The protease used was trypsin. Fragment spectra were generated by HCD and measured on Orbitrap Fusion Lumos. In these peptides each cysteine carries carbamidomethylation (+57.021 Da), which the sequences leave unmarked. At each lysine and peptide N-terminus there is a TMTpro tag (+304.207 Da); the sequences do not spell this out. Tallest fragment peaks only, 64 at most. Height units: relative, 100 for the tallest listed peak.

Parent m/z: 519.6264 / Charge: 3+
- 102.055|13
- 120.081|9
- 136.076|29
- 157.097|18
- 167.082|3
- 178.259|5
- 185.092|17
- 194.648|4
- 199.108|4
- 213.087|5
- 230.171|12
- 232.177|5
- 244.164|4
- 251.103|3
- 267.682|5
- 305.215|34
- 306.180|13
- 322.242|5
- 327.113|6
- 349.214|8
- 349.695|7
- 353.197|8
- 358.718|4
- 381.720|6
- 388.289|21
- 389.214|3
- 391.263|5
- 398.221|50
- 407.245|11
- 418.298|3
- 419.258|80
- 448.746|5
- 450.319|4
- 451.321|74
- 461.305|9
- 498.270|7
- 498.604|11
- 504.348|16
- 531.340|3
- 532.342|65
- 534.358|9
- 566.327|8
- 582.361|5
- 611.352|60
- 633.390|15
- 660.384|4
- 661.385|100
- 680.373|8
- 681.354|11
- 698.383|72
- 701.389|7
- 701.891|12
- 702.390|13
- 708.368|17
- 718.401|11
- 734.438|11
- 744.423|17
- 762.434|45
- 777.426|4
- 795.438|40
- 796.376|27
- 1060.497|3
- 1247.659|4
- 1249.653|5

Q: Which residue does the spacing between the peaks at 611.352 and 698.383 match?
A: A residue mass of 87.032, that of serine (S), matches the observed gap of 87.031.

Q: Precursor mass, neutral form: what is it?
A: A neutral mass of 1555.857 Da follows from (m/z − 1.00728) × 3.

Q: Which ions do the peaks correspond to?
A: 102.055 (imm(E)), 157.097 (internal-PS-CO), 167.082 (internal-PS-H2O), 185.092 (internal-PS), 199.108 (internal-TP), 305.215 (tag ion), 306.180 (y2^2), 349.695 (y3^2), 389.214 (y4-H2O^2), 391.263 (a1), 398.221 (y4^2), 419.258 (b1), 448.746 (y5^2), 451.321 (y1), 504.348 (a2), 532.342 (b2), 611.352 (y2), 633.390 (a3), 661.385 (b3), 680.373 (y3-H2O), 681.354 (y3-NH3), 698.383 (y3), 734.438 (a4), 744.423 (b4-H2O), 762.434 (b4), 777.426 (y4-H2O), 795.438 (y4)

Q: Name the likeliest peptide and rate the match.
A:
  NLETPSCK [99%]